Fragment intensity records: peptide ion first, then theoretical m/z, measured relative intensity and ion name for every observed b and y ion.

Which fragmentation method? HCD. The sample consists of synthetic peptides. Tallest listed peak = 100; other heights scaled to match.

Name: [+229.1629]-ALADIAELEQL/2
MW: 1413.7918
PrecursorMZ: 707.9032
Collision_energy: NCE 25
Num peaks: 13
132.102 1 y1+
260.160 35 y2+
389.203 8 y3+
414.291 2 b2+
485.328 2 b3+
502.287 4 y4+
600.355 11 b4+
631.330 2 y5+
713.440 27 b5+
784.477 33 b6+
913.519 100 b7+
1026.603 36 b8+
1155.646 45 b9+

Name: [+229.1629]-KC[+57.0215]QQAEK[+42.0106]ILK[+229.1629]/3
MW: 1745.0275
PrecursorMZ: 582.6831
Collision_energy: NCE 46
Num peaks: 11
323.681 4 b3++
376.276 100 y1+
489.360 69 y2+
518.296 36 b2+
602.444 28 y3+
646.354 14 b3+
772.549 6 y4+
774.413 8 b4+
845.450 4 b5+
901.592 4 y5+
974.493 7 b6+

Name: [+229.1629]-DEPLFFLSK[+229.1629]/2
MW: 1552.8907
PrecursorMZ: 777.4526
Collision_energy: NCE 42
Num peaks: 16
345.197 100 b1+
376.276 38 y1+
463.308 50 y2+
474.240 80 b2+
571.292 27 b3+
576.392 33 y3+
684.377 41 b4+
723.460 29 y4+
831.445 40 b5+
870.529 20 y5+
978.513 18 b6+
983.613 4 y6+
1080.666 19 y7+
1091.597 6 b7+
1178.630 2 b8+
1209.708 3 y8+

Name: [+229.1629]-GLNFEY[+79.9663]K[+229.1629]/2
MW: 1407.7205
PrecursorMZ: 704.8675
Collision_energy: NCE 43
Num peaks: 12
287.192 100 b1+
376.276 51 y1+
400.276 54 b2+
514.319 84 b3+
619.305 36 y2+
661.387 25 b4+
748.348 7 y3+
790.430 46 b5+
895.416 15 y4+
1009.459 9 y5+
1033.459 7 b6+
1122.543 3 y6+

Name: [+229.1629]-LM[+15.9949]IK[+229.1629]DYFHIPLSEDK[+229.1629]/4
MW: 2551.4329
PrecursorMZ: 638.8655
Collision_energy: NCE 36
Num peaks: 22
343.254 4 b1+
376.276 30 y1+
410.734 1 y5++
459.261 35 y6++
480.819 4 b4++
490.290 3 b2+
491.303 18 y2+
508.288 16 b8+++
515.803 2 y7++
538.333 33 b5++
545.983 2 b9+++
603.374 2 b3+
619.865 39 b6++
693.399 100 b7++
707.377 80 y4+
761.928 68 b8++
818.470 8 b9++
820.461 23 y5+
917.514 74 y6+
1030.598 1 y7+
1075.659 1 b5+
1385.790 2 b7+

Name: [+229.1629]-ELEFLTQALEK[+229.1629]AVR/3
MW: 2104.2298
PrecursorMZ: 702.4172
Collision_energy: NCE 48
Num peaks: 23
175.119 63 y1+
274.187 8 y2+
345.224 10 y3+
351.745 12 y4++
359.213 79 b1+
472.297 38 b2+
508.327 3 y7++
572.356 3 y8++
601.339 100 b3+
622.880 3 y9++
679.422 2 y10++
748.408 54 b4+
752.956 2 y11++
817.477 1 y12++
831.525 5 y5+
861.492 15 b5+
962.540 5 b6+
1015.646 8 y7+
1090.598 4 b7+
1143.705 5 y8+
1161.635 3 b8+
1244.752 7 y9+
1357.836 3 y10+

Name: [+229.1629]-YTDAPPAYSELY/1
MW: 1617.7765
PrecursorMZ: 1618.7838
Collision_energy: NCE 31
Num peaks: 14
393.234 9 b1+
494.281 7 b2+
609.308 100 b3+
680.345 67 b4+
777.398 23 b5+
842.393 4 y7+
874.451 2 b6+
939.446 69 y8+
945.488 20 b7+
1010.483 3 y9+
1108.551 14 b8+
1195.583 6 b9+
1324.626 16 b10+
1437.710 8 b11+

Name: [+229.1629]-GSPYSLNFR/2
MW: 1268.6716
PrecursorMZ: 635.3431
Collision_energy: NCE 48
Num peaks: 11
175.119 84 y1+
287.192 42 b1+
322.187 57 y2+
374.224 100 b2+
436.230 6 y3+
471.276 5 b3+
634.340 40 b4+
636.346 10 y5+
721.372 41 b5+
834.456 5 b6+
896.462 4 y7+

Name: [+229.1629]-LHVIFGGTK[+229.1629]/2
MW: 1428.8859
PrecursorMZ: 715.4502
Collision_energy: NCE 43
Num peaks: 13
343.254 90 b1+
376.276 60 y1+
477.323 8 y2+
480.313 100 b2+
534.345 12 y3+
579.382 40 b3+
591.366 33 y4+
692.466 12 b4+
738.435 30 y5+
839.534 2 b5+
851.519 22 y6+
950.587 7 y7+
1087.646 2 y8+

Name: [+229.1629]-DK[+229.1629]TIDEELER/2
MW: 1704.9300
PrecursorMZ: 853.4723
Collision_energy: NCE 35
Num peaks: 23
175.119 68 y1+
304.162 8 y2+
345.197 25 b1+
417.246 29 y3+
516.310 37 b5++
546.288 27 y4+
580.832 16 b6++
645.353 43 b7++
675.331 100 y5+
681.377 74 y9++
701.895 18 b8++
766.416 19 b9++
790.358 8 y6+
803.503 7 b3+
903.442 3 y7+
916.587 5 b4+
1004.490 8 y8+
1031.614 53 b5+
1160.656 13 b6+
1289.699 11 b7+
1361.747 10 y9+
1402.783 5 b8+
1531.826 16 b9+